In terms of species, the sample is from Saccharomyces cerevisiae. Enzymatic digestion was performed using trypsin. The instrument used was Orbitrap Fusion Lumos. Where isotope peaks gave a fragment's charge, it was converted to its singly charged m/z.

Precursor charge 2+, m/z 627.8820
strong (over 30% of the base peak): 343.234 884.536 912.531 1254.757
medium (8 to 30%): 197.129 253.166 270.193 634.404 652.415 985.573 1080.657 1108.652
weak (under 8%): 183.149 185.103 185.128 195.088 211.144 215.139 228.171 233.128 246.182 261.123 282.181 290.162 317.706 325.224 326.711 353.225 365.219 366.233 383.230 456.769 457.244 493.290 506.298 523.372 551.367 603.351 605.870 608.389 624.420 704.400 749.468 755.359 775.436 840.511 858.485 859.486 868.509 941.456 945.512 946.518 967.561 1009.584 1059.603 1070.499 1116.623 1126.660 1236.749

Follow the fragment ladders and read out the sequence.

The precursor is at m/z 627.8820, its charge is 2+, and its neutral mass is 1253.749 Da.

The y ladder begins at 19.018 (water plus a proton) and is read from the C-terminus:
y2 246.182: +227.164 = perhaps K + V (order unknown)
y3 343.234: +97.052 = P
y4 506.298: +163.064 = Y
y5 603.351: +97.053 = P
y6 704.400: +101.049 = T
y7 775.436: +71.036 = A
y9 985.573: +210.137 = perhaps L/I + P (order unknown)
MH+ exceeds the last y ion by 269.18, corresponding to perhaps L/I + R (order unknown)

b-ion ladder, read starting at the N-terminus, from a single proton (1.007):
b2 270.193: +269.186 = perhaps L/I + R (order unknown)
b? 551.367: +281.174 = an open gap
b? 652.415: +101.048 = T
b? 749.468: +97.053 = P
b? 912.531: +163.063 = Y
b? 1009.584: +97.053 = P
b? 1108.652: +99.068 = V
How far from the last b ion to MH+ minus water? 128.09 = K

That gives <269.186><210.137>ATPYPVK; these steps do not settle the rest.

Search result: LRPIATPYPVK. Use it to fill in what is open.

269.186 Da is LR, whose residues add up to 269.185.
210.137 Da is PI, whose residues add up to 210.137.
The whole peptide comes to 1253.750 Da, against 1253.749 measured.

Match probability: 99%
Annotation:
912.531,b8
1254.757,p
884.536,a8
343.234,y3
1080.657,a10
652.415,b6
985.573,y9
1108.652,b10
253.166,b2-NH3
634.404,b6-H2O
197.129,internal PV
270.193,b2
749.468,b7
366.233,b7-H2O 2+
603.351,y5
246.182,y2
1009.584,b9
551.367,b5
456.769,b8 2+
211.144,internal PI
775.436,y7
233.128,internal PY-CO
183.149,internal PI-CO
704.400,y6
317.706,b6-H2O 2+
493.290,y9 2+
506.298,y4
326.711,b6 2+
261.123,internal PY
624.420,a6
325.224,y3-H2O
383.230,internal PIAT
185.128,internal IA
228.171,y2-H2O
967.561,y9-H2O
523.372,a5
457.244,internal PYPV
282.181,internal PIA